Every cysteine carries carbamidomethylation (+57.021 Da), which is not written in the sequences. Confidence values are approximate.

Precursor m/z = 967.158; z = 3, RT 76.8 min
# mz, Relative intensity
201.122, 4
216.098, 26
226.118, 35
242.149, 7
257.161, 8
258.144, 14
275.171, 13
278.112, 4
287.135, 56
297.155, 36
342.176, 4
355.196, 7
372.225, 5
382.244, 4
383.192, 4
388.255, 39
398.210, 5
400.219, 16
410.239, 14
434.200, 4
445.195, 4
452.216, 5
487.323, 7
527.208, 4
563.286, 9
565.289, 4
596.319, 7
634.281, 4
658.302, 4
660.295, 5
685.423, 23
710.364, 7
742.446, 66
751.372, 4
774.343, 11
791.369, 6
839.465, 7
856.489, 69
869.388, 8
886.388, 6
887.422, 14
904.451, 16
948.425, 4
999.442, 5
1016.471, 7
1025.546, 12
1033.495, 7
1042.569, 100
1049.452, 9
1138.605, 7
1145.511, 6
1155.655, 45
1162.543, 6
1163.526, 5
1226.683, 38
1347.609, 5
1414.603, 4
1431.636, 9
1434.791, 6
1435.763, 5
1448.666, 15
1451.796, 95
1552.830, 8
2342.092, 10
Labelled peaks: 275.171 y2 +QK | 388.255 y3 +L | 487.323 y4 +V | 685.423 y6 +PT | 742.446 y7 +G | 856.489 y8 +N | 1042.569 y9 +W | 1155.655 y10 +L | 1226.683 y11 +A | 1451.796 y13 +PQ | 216.098 b2 +TN | 287.135 b3 +A | 400.219 b4 +L | 563.286 b5 +Y | 791.369 b7 +NN | 904.451 b8 +L | 1033.495 b9 +E | 1162.543 b10 +E | 1347.609 b12 +GQ | 1448.666 b13 +T | 257.161 y2-H2O | 258.144 y2-NH3 | 839.465 y8-NH3 | 1025.546 y9-NH3 | 383.192 b4-NH3 | 660.295 b6-NH3 | 774.343 b7-NH3 | 887.422 b8-NH3 | 1016.471 b9-NH3 | 1145.511 b10-NH3 | 1431.636 b13-NH3 | 372.225 a4 | 201.122 internal-TV | 226.118 internal-PQ | 242.149 internal-LQ | 278.112 internal-YN | 297.155 internal-PQA | 342.176 internal-NNL | 355.196 internal-GPTV | 410.239 internal-PQAL | 596.319 internal-PQALW | 710.364 internal-PQALWN
Rank 1: TNALYNNLEEGQTPQALWNGPTVLQK [very high, 99%]
Chemical formula: C128H199N35O42
Calculated monoisotopic mass: 2898.4512 Da
Share of listed intensity explained: 88%
Backbone bonds with an ion: 19 of 25
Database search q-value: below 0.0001
Protein match: Uncharacterized protein (SMACR_01936, A0A8S8ZI57)
Organism: Sordaria macrospora
Measured neutral mass: 2898.452 Da
Order not fixed by the main ion series: T1-N2, G11-Q12, P14-Q15, P21-T22, Q25-K26

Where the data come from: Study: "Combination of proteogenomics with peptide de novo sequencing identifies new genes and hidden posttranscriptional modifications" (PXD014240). The sample under study is from Sordaria macrospora. Sample conditions: strain: R19027 (wild type); genotype: wild type; genome: PRJNA391581; material: mycelium; time: 7 days; medium: BMM liquid medium; method: trypsin digestion, pH 8. Protease used: trypsin.